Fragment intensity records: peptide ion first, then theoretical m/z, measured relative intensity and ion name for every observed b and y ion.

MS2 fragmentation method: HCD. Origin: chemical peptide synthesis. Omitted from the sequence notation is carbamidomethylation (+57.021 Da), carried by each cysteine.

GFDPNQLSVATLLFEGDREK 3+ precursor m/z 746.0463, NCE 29
(147.113 9) [y1+],
(205.097 349) [b2+],
(216.632 11) [y3++],
(302.656 8) [y5++],
(320.124 208) [b3+],
(367.177 8) [y6++],
(417.177 10) [b4+],
(432.257 71) [y3+],
(440.712 47) [y7++],
(497.254 27) [y8++],
(553.796 23) [y9++],
(604.305 152) [y5+],
(639.838 91) [y11++],
(659.278 33) [b6+],
(689.372 99) [y12++],
(732.888 407) [y13++],
(772.362 13) [b7+],
(789.430 411) [y14++],
(853.460 282) [y15++],
(880.416 256) [y7+],
(910.481 258) [y16++],
(959.007 1000) [y17++],
(993.500 154) [y8+],
(1016.521 307) [y18++],
(1106.584 58) [y9+],
(1207.632 54) [y10+],
(1278.669 110) [y11+],
(1377.737 25) [y12+],
(1464.769 66) [y13+],
(1577.853 24) [y14+]

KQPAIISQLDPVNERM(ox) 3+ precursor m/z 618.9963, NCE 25
(166.053 80) [y1+],
(257.161 65) [b2+],
(283.124 5) [y4++],
(322.154 33) [y2+],
(326.213 108) [b6++],
(332.658 10) [y5++],
(354.214 7) [b3+],
(369.729 84) [b7++],
(381.184 940) [y6++],
(425.251 106) [b4+],
(433.758 101) [b8++],
(438.698 197) [y7++],
(451.197 54) [y3+],
(490.300 98) [b9++],
(495.240 37) [y8++],
(538.335 365) [b5+],
(547.814 96) [b10++],
(559.269 21) [y9++],
(565.240 218) [y4+],
(596.340 28) [b11++],
(602.785 29) [y10++],
(645.874 7) [b12++],
(651.419 353) [b6+],
(659.327 19) [y11++],
(664.308 84) [y5+],
(738.451 87) [b7+],
(761.361 1000) [y6+],
(799.914 31) [y14++],
(845.468 14) [b15++],
(866.509 300) [b8+],
(876.388 432) [y7+],
(979.594 72) [b9+],
(989.472 118) [y8+],
(1094.620 195) [b10+],
(1117.531 10) [y9+],
(1204.563 17) [y10+]

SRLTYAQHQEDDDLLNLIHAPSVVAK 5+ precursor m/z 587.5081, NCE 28
(147.113 299) [y1+],
(159.113 65) [y3++],
(218.150 173) [y2+],
(300.689 47) [y6++],
(317.218 98) [y3+],
(404.737 271) [y8++],
(458.272 94) [b4+],
(461.279 144) [y9++],
(517.821 90) [y10++],
(543.278 163) [b9++],
(574.843 441) [y11++],
(600.372 205) [y6+],
(607.799 137) [b10++],
(621.336 88) [b5+],
(631.385 372) [y12++],
(665.313 155) [b11++],
(671.409 232) [y7+],
(692.373 84) [b6+],
(722.826 164) [b12++],
(780.340 1000) [b13++],
(808.468 307) [y8+],
(820.431 120) [b7+],
(836.882 173) [b14++]

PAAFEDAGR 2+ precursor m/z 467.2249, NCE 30
(169.097 493) [b2+],
(175.119 51) [y1+],
(232.140 17) [y2+],
(240.134 281) [b3+],
(303.178 355) [y3+],
(347.661 19) [y6++],
(383.180 3) [y7++],
(387.203 28) [b4+],
(418.204 131) [y4+],
(516.245 18) [b5+],
(547.247 232) [y5+],
(631.272 25) [b6+],
(694.315 422) [y6+],
(765.353 1000) [y7+],
(836.390 771) [y8+]

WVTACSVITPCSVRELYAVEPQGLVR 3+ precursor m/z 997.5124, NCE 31
(175.119 151) [y1+],
(286.155 499) [b2+],
(387.203 319) [b3+],
(458.240 74) [b4+],
(618.270 65) [b5+],
(669.404 377) [y6+],
(705.302 39) [b6+],
(798.447 81) [y7+],
(804.371 65) [b7+],
(897.515 70) [y8+],
(938.491 57) [y16++],
(968.552 78) [y9+],
(987.017 761) [y17++],
(1037.541 729) [y18++],
(1094.083 1000) [y19++],
(1131.616 73) [y10+],
(1143.617 424) [y20++],
(1187.133 688) [y21++],
(1267.149 668) [y22++],
(1302.667 387) [y23++],
(1353.191 840) [y24++],
(1402.725 76) [y25++]